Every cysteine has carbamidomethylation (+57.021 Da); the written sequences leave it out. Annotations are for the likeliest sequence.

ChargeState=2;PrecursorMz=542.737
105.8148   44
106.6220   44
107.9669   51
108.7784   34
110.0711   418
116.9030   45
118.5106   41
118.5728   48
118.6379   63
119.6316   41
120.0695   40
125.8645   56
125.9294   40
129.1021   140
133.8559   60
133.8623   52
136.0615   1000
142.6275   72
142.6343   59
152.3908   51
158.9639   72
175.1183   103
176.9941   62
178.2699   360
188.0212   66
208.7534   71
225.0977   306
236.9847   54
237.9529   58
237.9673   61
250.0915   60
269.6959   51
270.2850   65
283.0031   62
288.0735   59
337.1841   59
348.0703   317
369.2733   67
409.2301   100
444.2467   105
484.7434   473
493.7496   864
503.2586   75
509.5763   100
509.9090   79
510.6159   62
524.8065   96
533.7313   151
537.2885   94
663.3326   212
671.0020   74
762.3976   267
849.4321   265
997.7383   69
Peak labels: 110.0711 -> immonium H, 175.1183 -> y1, 225.0977 -> b2, 409.2301 -> y3, 493.7496 -> p-H3PO4++, 533.7313 -> p-H2O++, 537.2885 -> y5, 663.3326 -> y7-H3PO4, 762.3976 -> y8-H3PO4, 849.4321 -> y9-H3PO4
What it could be:
1. HSVGS[Phospho]GAPHR (confident)
Formula: C41H66N17O16P; Monoisotopic mass: 1083.4611 Da; Cleavages seen: 4 of 9; Stretches of unproven order: H1-S2, V3-S5, G6-A7, P8-H9

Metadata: Organisms in this study: Saccharomyces cerevisiae and Homo sapiens. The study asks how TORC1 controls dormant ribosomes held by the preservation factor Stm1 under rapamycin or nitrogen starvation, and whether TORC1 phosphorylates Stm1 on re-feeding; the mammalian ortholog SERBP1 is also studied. Spectra were acquired on Orbitrap Fusion Lumos.